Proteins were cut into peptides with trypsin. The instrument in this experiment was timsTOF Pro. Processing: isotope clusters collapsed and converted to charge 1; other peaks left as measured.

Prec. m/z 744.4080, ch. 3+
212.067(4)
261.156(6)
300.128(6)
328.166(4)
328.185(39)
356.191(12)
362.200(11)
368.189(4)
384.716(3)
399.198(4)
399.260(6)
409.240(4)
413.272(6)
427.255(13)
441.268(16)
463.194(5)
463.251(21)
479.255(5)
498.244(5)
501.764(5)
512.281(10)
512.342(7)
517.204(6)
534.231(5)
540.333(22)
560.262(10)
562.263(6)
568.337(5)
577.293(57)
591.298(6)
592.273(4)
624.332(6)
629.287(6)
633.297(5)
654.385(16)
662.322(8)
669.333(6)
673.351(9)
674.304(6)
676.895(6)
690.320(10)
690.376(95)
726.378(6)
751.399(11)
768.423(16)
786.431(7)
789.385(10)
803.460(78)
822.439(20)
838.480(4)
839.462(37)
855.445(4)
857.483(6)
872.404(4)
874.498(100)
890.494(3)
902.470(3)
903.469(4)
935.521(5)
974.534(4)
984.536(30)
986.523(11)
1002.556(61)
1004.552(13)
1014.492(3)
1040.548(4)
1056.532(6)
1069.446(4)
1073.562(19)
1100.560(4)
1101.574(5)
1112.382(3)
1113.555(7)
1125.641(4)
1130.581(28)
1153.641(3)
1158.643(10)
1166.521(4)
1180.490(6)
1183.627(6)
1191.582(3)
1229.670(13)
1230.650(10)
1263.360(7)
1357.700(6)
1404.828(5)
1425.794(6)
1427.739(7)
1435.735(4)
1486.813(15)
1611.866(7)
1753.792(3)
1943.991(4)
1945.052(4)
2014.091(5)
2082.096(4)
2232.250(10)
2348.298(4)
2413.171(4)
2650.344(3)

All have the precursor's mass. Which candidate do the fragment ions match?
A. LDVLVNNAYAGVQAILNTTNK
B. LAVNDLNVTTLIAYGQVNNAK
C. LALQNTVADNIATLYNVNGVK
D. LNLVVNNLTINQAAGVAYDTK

A: LDVLVNNAYAGVQAILNTTNK.

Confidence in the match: 0.99
Assigned peaks:
y2: 261.156
int. NNA: 300.128
b3: 328.185
int. AGVQ: 356.191
y3: 362.200
int. VNNA: 399.198
a4: 413.272
int. DVLV: 427.255
b4: 441.268
int. NNAY: 463.194
y4: 463.251
a5: 512.342
b5: 540.333
y5-NH3: 560.262
y5: 577.293
b6: 654.385
y6-NH3: 673.351
y6: 690.376
b7-NH3: 751.399
b7: 768.423
y7-NH3: 786.431
y7: 803.460
b8-NH3: 822.439
b8: 839.462
y8: 874.498
y9-H2O: 984.536
y9: 1002.556
b10-NH3: 1056.532
b10: 1073.562
b11-NH3: 1113.555
b11: 1130.581
y11: 1158.643
b13: 1357.700